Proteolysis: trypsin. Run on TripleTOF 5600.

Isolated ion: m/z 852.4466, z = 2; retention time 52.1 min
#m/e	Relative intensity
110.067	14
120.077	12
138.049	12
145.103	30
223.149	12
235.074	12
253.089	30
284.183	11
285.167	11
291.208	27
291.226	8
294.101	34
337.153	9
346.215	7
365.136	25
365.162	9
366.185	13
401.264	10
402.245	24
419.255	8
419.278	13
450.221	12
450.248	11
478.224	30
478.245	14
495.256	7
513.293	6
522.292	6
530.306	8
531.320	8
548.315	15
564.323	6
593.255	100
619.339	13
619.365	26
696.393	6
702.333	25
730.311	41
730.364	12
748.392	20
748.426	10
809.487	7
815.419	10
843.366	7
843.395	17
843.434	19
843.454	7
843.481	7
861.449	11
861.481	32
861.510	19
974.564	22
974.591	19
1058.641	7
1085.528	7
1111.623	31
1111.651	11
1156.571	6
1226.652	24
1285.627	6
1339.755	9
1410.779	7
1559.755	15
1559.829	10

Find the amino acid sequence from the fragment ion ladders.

The precursor is at m/z 852.4466, its charge is 2+, and its neutral mass is 1702.879 Da.

The y series is read from the C-terminus and starts from water plus a proton (19.018):
y2 419.278: +400.260 = a gap that fits K(+144.10) + Q (order open)
y3 548.315: +129.037 = E
y4 619.365: +71.050 = A
y5 748.392: +129.027 = E
y6 861.481: +113.089 = L/I
y7 974.564: +113.083 = L/I
y8 1111.623: +137.059 = H
y9 1226.652: +115.029 = D
y10 1339.755: +113.103 = L/I
y11 1410.779: +71.024 = A
Last y ion to whole peptide (MH+): 293.11 = C(+45.99) with the terminal +144.10

b ions, from the N-terminus, starting at a proton (1.007):
b1 294.101: +293.094 = C(+45.99) with the terminal +144.10
b2 365.136: +71.035 = A
b3 478.224: +113.088 = L/I
b4 593.255: +115.031 = D
b5 730.311: +137.056 = H
b6 843.395: +113.084 = L/I
b8 1085.528: +242.133 = a gap that fits E + L/I (order open)
b9 1156.571: +71.043 = A
b10 1285.627: +129.056 = E
Last b ion to MH+ minus water: 400.25 = a gap that fits K(+144.10) + Q (order open)

From these steps alone: (+144.10)-C(+45.99)ALDHLLEAE[gap 400.260]. Leu and Ile weigh the same, so both are written L.

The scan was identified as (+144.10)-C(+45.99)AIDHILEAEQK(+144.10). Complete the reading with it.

400.260 Da is QK(+144.10), whose residues add up to 400.256.
Whole peptide: calculated 1702.863 Da, measured 1702.879.

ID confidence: secure
What each peak is: b1 294.101; a2 337.153; b2 365.136; y2-H2O 401.264; y2-NH3 402.245; y2 419.278; b3 478.224; y3-H2O 530.306; y3 548.315; b4 593.255; y4 619.365; b5 730.311; y5 748.392; b6 843.395; parent-H2O++ 843.434; y6-H2O 843.481; y6 861.481; y7 974.564; b8 1085.528; y8 1111.623; b9 1156.571; y9 1226.652; b10 1285.627; y10 1339.755; y11 1410.779